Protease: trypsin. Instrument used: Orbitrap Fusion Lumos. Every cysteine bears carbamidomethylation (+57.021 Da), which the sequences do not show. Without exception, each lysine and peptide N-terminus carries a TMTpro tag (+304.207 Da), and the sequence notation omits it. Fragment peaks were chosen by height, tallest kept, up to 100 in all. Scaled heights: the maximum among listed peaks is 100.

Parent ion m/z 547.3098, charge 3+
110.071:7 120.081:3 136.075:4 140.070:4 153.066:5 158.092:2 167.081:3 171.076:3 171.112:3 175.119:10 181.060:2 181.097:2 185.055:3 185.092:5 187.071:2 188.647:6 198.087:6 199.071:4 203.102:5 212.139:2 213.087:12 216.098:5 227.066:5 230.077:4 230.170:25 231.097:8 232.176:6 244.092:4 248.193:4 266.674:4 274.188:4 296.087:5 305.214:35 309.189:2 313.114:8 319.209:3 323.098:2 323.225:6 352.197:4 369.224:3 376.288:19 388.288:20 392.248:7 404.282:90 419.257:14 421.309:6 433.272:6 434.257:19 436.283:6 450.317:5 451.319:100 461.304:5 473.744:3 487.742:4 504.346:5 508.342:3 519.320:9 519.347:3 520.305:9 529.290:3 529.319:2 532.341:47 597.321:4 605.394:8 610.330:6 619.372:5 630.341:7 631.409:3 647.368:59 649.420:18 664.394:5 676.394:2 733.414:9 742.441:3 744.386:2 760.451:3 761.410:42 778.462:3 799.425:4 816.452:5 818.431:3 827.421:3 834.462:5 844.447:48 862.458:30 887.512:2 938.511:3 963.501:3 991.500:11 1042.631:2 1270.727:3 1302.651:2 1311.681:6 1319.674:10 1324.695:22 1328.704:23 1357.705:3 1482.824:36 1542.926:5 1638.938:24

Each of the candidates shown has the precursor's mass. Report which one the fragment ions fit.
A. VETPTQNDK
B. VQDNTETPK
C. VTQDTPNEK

(B)

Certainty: 99%
Peak assignments:
ion	m/z
int NT-H2O	198.087
int TE-CO	203.102
int TE-H2O	213.087
int NT	216.098
int DN	230.077
int TE	231.097
int QD	244.092
tag ion	305.214
a1	376.288
b1	404.282
y1	451.319
a2	504.346
b2	532.341
a3	619.372
b3-NH3	630.341
y3-H2O	631.409
b3	647.368
y3	649.420
a4	733.414
b4-NH3	744.386
y4-H2O	760.451
b4	761.410
y4	778.462
a5	834.462
b5-H2O	844.447
b5	862.458
a6	963.501
b6	991.500
Likely interfering peptide: YEKPGSPPR (3+), giving y1 175.119, y3 369.224, b2 597.321, y6 610.330, y7 1042.631, b6 1270.727